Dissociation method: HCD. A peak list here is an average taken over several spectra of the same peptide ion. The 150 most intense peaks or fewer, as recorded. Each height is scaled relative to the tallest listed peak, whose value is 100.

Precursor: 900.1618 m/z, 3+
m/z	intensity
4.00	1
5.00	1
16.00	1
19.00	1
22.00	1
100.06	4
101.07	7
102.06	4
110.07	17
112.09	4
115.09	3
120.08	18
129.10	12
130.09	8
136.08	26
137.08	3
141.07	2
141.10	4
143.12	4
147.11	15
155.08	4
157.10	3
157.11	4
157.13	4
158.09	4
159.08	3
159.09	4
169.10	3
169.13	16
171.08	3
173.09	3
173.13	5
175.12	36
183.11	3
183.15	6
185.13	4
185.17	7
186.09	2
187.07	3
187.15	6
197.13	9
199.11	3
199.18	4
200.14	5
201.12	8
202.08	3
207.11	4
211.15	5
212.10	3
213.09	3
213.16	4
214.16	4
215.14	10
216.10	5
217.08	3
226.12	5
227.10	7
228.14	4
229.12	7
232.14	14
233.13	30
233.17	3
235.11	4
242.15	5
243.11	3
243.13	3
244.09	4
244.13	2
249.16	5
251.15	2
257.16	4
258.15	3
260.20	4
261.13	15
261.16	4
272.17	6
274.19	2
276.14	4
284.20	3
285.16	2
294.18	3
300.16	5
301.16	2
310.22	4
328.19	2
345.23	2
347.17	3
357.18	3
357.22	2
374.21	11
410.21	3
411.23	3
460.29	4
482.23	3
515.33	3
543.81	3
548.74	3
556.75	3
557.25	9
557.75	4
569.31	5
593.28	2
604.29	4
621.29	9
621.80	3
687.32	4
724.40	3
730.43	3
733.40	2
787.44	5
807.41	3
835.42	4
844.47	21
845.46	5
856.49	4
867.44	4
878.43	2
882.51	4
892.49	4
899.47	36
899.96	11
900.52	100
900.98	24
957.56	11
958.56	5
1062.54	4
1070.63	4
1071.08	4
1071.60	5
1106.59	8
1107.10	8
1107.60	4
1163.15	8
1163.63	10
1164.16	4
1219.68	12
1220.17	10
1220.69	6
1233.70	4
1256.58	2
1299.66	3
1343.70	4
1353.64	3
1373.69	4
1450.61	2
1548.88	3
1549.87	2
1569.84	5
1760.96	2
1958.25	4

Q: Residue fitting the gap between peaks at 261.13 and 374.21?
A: That is a gap of 113.08, so it matches leucine or isoleucine (L/I) (residue mass 113.08).

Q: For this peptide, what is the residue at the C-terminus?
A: R (arginine).

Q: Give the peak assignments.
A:
175.12	y1
274.19	y2
515.33	y5
787.44	y8
844.47	y9
957.56	y10
1070.63	y11
1233.70	y12
1548.88	y15
1760.96	y17
1071.08	y20²⁺
1106.59	y21²⁺
1163.15	y22²⁺
1219.68	y23²⁺
261.13	b2
374.21	b3
733.40	b13²⁺
1163.63	b22²⁺
157.11	y1-H2O
158.09	y1-NH3
257.16	y2-NH3
197.13	b2-CH4SO
243.11	b2-H2O
310.22	b3-CH4SO
724.40	b13-H2O²⁺
233.13	a2
242.15	int. AAV
258.15	int. LGS
284.20	int. LLG
110.07	immonium H
112.09	immonium R-NH3
136.08	immonium Y
137.08	immonium Y M+1
845.46	y9 M+1
958.56	y10 M+1
1107.10	y21²⁺ M+1
1107.60	y21²⁺ M+2
1164.16	b22²⁺ M+1
1220.17	y23²⁺ M+1
1220.69	y23²⁺ M+2
1549.87	y15 M+1

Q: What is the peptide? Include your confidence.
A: M(ox)IIIASHRPDITTYLLGSNAAAVVR (near certain)

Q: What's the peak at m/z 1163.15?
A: m/z 1163.15 is due to y22²⁺, that is, the last 22 residues (IASHRPDITTYLLGSNAAAVVR), charge 2+.

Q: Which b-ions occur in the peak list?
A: b2, b3, b13 and b22.